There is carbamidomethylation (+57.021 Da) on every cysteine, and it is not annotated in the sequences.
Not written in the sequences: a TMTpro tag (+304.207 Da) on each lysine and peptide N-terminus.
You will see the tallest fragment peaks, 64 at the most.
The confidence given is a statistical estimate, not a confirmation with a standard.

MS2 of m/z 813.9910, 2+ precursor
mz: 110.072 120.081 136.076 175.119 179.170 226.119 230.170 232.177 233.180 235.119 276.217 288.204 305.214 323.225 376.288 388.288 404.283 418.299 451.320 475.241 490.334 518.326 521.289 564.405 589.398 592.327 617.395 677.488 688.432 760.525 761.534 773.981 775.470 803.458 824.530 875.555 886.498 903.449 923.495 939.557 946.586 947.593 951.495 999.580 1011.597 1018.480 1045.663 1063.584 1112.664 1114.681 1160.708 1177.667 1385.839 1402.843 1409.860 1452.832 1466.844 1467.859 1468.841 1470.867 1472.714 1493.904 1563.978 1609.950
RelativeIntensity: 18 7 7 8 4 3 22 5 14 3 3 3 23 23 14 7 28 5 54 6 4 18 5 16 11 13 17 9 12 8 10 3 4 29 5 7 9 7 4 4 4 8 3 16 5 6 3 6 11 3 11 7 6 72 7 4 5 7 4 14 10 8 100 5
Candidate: VNVADM(+15.99)LIK
Confidence in the match: 0.99
Could also be: none found
Elemental formula: C60[13C]14H129N13[15N]4O20S | Calculated mass: 1625.9672 Da | Precursor mass error: +0.2 ppm | Cleavages seen: 8 of 8 | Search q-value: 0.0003 | Source protein: Ankyrin-2 isoform X1 (LOC103063352, A0A9F5IYP6) | Location: 295-303 | Neutral mass: 1625.967 Da | Residues the ladder does not order: none
Assigned peaks:
305.21 tag ion
376.29 a1
404.28 b1
451.32 y1
490.33 a2
518.33 b2
564.41 y2
589.40 a3
617.40 b3
677.49 y3
688.43 b4
760.53 y4-CH4SO
803.46 b5
824.53 y4
875.56 y5-CH4SO
886.50 b6-CH4SO
939.56 y5
946.59 y6-CH4SO
999.58 b7-CH4SO
1045.66 y7-CH4SO
1063.58 b7
1112.66 b8-CH4SO

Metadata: This sample is of Python bivittatus origin. Conditions of this sample: material: heart ventricle tissue; mixed: pooled feeding timepoints (TMT multiplex). enzyme=trypsin. Recorded on Q Exactive HF-X. Fragments with a clear isotope pattern were recalculated as singly charged ions.